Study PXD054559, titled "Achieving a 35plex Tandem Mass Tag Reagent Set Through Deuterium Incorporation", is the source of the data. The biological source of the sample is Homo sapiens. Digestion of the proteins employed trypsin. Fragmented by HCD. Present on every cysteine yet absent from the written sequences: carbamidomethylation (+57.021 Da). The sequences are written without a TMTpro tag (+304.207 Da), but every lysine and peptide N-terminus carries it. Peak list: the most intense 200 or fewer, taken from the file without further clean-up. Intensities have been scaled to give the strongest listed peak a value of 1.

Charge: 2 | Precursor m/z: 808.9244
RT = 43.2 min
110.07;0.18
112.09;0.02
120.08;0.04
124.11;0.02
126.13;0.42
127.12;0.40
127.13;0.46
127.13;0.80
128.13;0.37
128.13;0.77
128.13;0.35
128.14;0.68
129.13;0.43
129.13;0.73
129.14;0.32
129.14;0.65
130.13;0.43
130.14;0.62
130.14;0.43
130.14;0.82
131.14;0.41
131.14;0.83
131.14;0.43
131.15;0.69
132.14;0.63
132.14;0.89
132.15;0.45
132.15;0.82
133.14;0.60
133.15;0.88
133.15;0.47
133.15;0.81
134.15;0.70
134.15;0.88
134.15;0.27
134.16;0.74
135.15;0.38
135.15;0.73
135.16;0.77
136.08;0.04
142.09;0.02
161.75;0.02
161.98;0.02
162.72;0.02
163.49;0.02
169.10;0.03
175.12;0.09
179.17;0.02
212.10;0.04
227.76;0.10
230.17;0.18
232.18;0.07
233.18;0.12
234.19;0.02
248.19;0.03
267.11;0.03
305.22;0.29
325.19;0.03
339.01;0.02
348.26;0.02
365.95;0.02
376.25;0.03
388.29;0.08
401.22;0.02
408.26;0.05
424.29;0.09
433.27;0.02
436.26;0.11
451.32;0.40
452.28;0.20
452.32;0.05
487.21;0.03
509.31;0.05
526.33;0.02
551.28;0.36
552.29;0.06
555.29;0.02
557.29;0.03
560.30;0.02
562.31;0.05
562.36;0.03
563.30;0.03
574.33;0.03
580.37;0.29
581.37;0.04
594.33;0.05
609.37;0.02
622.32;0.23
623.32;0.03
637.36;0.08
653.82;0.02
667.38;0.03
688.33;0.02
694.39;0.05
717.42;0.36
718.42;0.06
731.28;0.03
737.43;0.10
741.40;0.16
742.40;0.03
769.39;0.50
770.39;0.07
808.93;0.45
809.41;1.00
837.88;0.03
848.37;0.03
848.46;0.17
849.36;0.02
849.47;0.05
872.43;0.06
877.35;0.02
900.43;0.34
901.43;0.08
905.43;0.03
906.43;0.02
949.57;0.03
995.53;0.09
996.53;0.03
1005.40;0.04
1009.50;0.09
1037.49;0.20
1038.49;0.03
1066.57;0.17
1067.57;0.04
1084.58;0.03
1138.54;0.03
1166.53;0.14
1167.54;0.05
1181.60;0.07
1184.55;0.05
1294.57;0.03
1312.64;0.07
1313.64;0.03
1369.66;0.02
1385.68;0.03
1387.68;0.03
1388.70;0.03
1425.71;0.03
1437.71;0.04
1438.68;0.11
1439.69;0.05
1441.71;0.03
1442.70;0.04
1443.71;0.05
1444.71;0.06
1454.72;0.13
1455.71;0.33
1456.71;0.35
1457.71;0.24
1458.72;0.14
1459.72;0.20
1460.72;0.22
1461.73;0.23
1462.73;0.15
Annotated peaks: reporter 132.14 | reporter 134.15 | reporter 133.15 | reporter 131.14 | reporter 130.14 | reporter 132.15 | reporter 133.15 | reporter 127.13 | reporter 128.13 | reporter 135.16 | reporter 134.16 | reporter 129.13 | reporter 135.15 | reporter 134.15 | reporter 131.15 | reporter 128.14 | reporter 129.14 | reporter 132.14 | reporter 130.14 | reporter 133.14 | b4 769.39 | reporter 133.15 | reporter 127.13 | reporter 132.15 | prec^2+ 808.93 | reporter 130.14 | reporter 130.13 | reporter 131.14 | reporter 129.13 | reporter 126.13 | reporter 131.14 | reporter 127.12 | y1 451.32 | reporter 135.15 | reporter 128.13 | b2 551.28 | y3 717.42 | reporter 128.13 | b5 900.43 | reporter 129.14 | cleaved tag 305.22 | y2 580.37 | reporter 134.15 | b3 622.32 | b6 1037.49 | H immonium 110.07 | y6 1066.57 | y4 848.46 | a4 741.40 | b7 1166.53 | b1 436.26 | y5 995.53 | a6 1009.50 | b5 iso1 901.43 | b4 iso1 770.39 | y7 1181.60 | y3 iso1 718.42 | a5 872.43 | b2 iso1 552.29 | a3 594.33 | b7 iso1 1167.54 | a1 408.26 | y4 iso1 849.47 | y1 iso1 452.32 | y6 iso1 1067.57 | F immonium 120.08 | y2 iso1 581.37 | b3 iso1 623.32 | b6 iso1 1038.49 | a7 1138.54 | internal HE 267.11 | y2-18 562.36 | a4 iso1 742.40 | internal AFMH 487.21 | y5 iso1 996.53
Top candidate: MDAFMHEK (confident, 99%)
Modified residues: only the fixed ones
Error: -0.3 ppm
Share of listed intensity explained: 82%
Cleavages seen: 7 of 7
Species: Homo sapiens
Neutral mass: 1615.834 Da
Order not shown by the fragments: none